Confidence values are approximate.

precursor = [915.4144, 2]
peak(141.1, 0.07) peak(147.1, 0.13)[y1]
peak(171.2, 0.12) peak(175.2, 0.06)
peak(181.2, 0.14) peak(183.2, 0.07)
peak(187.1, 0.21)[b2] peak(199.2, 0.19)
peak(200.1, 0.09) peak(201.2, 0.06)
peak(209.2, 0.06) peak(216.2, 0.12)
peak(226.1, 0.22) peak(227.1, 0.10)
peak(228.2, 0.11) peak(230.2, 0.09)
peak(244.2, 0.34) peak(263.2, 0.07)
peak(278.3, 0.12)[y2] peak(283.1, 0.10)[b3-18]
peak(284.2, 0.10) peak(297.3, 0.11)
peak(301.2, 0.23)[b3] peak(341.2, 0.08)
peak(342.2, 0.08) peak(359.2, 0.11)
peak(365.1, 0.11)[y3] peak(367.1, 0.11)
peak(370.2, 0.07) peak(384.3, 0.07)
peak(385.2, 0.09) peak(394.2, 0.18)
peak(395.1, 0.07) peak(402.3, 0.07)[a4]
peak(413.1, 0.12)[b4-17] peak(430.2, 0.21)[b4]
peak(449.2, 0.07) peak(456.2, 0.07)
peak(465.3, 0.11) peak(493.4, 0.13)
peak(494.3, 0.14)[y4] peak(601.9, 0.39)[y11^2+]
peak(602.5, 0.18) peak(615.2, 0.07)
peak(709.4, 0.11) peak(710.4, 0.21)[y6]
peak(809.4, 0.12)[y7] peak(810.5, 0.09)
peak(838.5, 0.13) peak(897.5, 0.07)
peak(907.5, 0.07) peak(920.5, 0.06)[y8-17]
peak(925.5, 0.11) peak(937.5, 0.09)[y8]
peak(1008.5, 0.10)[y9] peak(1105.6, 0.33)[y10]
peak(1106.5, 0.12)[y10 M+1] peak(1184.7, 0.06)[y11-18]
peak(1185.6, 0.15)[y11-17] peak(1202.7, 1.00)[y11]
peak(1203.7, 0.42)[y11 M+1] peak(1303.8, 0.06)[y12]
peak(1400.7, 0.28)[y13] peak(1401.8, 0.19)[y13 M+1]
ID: ADNEPTPPAQVSEESMK, probability 99%
Modifications: none
Chemical formula: C75H120N20O31S
Calculated mass: 1828.8149 Da
Precursor mass error: -0.4 ppm
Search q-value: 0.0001
From protein: T-complex protein 1 subunit gamma (409296, A0A7M7R5A6)
Residues: 533-549
Protein's organism: Apis mellifera
Residues the ladder does not order: A1-D2, S12-E13

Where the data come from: Species of origin: Apis mellifera. Recorded for this sample: material: hemocytes; extract: cell-surface tryptic shaving peptides. Digestion: trypsin. Mass spectrometer Orbitrap Exploris 240, fragmentation HCD. Low-resolution MS/MS; allow 0.5 m/z on fragment masses.